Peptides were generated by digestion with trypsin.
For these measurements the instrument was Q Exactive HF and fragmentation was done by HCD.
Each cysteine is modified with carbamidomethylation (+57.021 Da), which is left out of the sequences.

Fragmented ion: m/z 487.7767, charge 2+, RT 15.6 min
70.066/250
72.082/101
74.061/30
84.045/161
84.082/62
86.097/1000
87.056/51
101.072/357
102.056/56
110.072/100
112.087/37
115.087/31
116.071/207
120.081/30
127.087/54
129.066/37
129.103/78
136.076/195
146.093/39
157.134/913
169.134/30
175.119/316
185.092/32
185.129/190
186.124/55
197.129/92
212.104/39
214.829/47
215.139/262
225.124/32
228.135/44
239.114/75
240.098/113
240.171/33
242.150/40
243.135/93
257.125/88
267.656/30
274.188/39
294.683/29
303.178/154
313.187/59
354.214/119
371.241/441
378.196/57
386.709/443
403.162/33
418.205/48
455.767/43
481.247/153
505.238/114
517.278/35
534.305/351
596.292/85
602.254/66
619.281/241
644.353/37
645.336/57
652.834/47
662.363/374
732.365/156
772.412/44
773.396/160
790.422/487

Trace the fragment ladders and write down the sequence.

At charge 2+, a precursor m/z of 487.7767 gives a neutral mass of 973.539 Da.

y ladder from the C-terminus, baseline water + proton = 19.018:
y1 175.119: +156.101 = R
y2 274.188: +99.069 = V
y3 371.241: +97.053 = P
y4 534.305: +163.064 = Y
y5 662.363: +128.058 = Q
y6 790.422: +128.059 = Q
MH+ exceeds the last y ion by 184.12, corresponding to a gap that may be A + L/I (this step gives no order)

The b-ion series, read from the N-terminus, with a start of 1.007 (one proton):
b2 185.129: +184.122 = a gap that may be A + L/I (this step gives no order)
b3 313.187: +128.058 = Q

That gives [gap 184.122]QQYPVR; these steps do not settle the rest.

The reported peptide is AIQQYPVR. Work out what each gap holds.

184.122: AI, 184.121 by calculation
Calculated mass 973.535 Da; observed 973.539 Da.

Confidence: 99%
Peak labels:
mz,ion
70.07,imm. P
72.08,imm. V
84.05,imm. Q-17
86.10,imm. L/I
101.07,imm. Q
112.09,imm. R-17
136.08,imm. Y
157.13,a2
169.13,internal-PV-28
175.12,y1
185.13,b2
197.13,internal-PV
242.15,internal-IQ
257.13,internal-QQ
267.66,y4^2
274.19,y2
313.19,b3
354.21,y3-17
371.24,y3
517.28,y4-17
534.31,y4
645.34,y5-17
662.36,y5
773.40,y6-17
790.42,y6